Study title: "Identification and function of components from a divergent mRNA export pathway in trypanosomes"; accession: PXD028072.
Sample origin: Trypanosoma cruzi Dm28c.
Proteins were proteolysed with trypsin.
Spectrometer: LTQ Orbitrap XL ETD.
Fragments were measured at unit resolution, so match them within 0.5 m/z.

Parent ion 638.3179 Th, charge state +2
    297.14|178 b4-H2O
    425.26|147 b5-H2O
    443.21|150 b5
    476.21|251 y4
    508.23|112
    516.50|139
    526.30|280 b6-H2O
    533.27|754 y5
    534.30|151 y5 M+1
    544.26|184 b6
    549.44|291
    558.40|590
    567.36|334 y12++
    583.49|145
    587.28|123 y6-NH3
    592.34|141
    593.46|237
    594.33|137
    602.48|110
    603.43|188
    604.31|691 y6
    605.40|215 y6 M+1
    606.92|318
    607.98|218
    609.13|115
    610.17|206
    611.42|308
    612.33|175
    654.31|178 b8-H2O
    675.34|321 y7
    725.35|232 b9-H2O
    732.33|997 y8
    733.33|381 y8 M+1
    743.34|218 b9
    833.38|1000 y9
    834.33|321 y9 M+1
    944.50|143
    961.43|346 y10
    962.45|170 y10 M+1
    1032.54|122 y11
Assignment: AATAQTGAAGSNQK [99%]
Mods: none; Chemical formula: C50H86N18O21; Calculated monoisotopic mass: 1274.6215 Da; Precursor mass error: -0.2 ppm; Intensity explained: 68%; Backbone bonds with an ion: 9 of 13